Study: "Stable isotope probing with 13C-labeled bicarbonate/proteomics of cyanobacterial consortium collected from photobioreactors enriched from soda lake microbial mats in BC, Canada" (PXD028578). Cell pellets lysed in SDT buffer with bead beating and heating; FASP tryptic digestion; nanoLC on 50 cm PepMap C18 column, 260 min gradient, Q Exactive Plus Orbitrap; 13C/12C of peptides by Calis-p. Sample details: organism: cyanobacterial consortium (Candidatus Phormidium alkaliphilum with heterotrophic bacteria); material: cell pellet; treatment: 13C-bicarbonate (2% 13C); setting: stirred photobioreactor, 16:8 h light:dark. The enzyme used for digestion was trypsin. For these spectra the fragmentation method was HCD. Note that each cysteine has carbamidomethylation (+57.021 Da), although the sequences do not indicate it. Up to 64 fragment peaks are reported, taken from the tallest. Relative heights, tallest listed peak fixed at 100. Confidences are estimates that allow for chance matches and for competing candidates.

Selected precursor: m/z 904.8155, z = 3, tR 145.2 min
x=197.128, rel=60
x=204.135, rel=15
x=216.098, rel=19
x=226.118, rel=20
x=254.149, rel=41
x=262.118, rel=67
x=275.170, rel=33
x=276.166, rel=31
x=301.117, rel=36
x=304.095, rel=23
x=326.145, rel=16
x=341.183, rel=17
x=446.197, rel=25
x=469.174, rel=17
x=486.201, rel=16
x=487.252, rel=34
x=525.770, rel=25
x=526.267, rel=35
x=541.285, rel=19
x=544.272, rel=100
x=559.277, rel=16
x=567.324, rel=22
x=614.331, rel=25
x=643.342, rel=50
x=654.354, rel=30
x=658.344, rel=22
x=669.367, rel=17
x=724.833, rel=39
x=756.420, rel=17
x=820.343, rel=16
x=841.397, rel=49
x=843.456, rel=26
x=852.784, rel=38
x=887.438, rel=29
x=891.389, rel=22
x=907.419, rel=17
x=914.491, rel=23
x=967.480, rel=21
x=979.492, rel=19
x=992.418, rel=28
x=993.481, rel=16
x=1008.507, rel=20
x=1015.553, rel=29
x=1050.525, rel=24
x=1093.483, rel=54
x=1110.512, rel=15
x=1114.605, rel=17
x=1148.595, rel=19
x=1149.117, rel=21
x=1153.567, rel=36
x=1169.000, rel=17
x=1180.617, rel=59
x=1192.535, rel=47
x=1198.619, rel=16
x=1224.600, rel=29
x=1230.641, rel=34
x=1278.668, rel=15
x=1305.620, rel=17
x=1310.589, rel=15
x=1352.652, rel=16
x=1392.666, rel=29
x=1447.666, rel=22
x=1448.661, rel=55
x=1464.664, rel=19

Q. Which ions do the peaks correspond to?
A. y2 = 204.135, b3 = 254.149, y3 = 275.170, internal PVGS = 341.183, y5 = 487.252, y6-H2O = 526.267, y6 = 544.272, y7 = 643.342, y8 = 756.420, y9 = 843.456, y26+++ = 852.784, y10 = 914.491, y20++ = 1008.507, y11 = 1015.553, y12 = 1114.605, y24++ = 1180.617, y26++ = 1278.668

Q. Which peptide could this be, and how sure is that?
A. GVPVGSTVQAIQAM(+15.99)KDVTASLVGPDAGK
Conf.: confident
Runners-up: none